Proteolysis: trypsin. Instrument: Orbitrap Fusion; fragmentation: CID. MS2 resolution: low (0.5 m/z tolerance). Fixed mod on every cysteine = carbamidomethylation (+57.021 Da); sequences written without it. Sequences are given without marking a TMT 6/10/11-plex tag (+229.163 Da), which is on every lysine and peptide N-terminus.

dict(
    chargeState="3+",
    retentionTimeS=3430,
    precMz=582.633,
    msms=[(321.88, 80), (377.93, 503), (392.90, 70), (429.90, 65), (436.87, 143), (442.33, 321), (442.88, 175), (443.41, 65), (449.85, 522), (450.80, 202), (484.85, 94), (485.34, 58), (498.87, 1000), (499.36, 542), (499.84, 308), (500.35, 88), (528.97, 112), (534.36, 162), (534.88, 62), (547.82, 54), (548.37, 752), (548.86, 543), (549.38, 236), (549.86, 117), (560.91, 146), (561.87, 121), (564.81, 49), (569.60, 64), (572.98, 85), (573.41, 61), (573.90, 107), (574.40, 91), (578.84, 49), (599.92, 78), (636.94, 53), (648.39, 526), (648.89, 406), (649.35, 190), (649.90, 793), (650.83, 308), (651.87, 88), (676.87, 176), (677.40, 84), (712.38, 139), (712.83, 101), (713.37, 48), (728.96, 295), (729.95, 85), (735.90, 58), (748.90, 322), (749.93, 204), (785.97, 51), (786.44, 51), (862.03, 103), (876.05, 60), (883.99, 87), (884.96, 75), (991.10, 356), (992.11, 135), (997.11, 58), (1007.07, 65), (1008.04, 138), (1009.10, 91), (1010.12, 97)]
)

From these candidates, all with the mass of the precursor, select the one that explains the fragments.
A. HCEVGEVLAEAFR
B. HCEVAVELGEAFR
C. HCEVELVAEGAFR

HCEVELVAEGAFR, labeled C. Series b and y, matched ions: 7 for A, 8 for B and 18 for C.

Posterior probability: 99%
Fragment matches:
y2	321.88
y3	392.90
y4	449.85
y5	578.84
y6	649.90
y7	748.90
y8	862.03
y9	991.10
b4 2+	377.93
b5	883.99
b5 2+	442.33
b6	997.11
b6 2+	499.36
b7 2+	548.37
b9 2+	648.39
b10 2+	676.87
b11 2+	712.38
b12 2+	785.97
y5-H2O	560.91
y4 isotope	450.80
y6 isotope	650.83
y7 isotope	749.93
y9 isotope	992.11